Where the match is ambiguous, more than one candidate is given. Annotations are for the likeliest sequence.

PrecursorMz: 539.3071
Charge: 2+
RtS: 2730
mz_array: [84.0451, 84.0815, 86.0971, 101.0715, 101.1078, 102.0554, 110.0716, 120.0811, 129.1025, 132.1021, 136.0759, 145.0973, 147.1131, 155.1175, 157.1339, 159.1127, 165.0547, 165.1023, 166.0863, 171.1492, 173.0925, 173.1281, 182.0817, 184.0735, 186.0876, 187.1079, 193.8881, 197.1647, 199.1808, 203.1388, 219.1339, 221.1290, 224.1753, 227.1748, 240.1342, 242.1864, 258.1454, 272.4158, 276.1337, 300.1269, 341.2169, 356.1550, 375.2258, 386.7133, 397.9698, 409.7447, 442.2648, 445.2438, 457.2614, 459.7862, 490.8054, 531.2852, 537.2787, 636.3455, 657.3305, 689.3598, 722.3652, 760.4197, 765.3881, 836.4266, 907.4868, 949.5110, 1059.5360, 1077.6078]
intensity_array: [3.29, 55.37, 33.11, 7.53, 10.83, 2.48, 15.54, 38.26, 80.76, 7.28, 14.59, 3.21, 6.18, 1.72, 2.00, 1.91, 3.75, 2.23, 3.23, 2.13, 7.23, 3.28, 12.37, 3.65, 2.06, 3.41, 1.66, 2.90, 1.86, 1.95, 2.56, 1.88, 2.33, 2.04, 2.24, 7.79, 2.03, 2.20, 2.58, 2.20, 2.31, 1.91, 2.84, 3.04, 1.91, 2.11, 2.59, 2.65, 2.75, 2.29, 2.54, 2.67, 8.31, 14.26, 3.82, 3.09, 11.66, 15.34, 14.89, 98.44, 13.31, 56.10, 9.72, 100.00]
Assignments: 166.0863 -> y(1) +F | 537.2787 -> y(4) +SQR | 636.3455 -> y(5) +V | 765.3881 -> y(6) +E | 836.4266 -> y(7) +A | 949.5110 -> y(8) +L | 242.1864 -> b(2) +KL | 442.2648 -> b(4) +AE | 224.1753 -> b(2)-H2O | 101.1078 -> a(1) | 1077.6078 -> p | 84.0451 -> imm. E-H2O | 84.0815 -> imm. K-NH3 | 86.0971 -> imm. L/I | 101.0715 -> imm. Q | 102.0554 -> imm. E | 120.0811 -> imm. F
Best hit: KLAEVSQRF 99%
Bonds covered: 6 of 8 | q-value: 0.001

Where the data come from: Organism of origin: Homo sapiens. Experimental condition: material: ovarian tumor tissue; clinical group: high-grade serous ovarian carcinoma; extract: MHC class I immunoprecipitated peptides (W6/32). The peptides went into the measurement without being digested by a protease. Spectra were acquired on Q Exactive HF.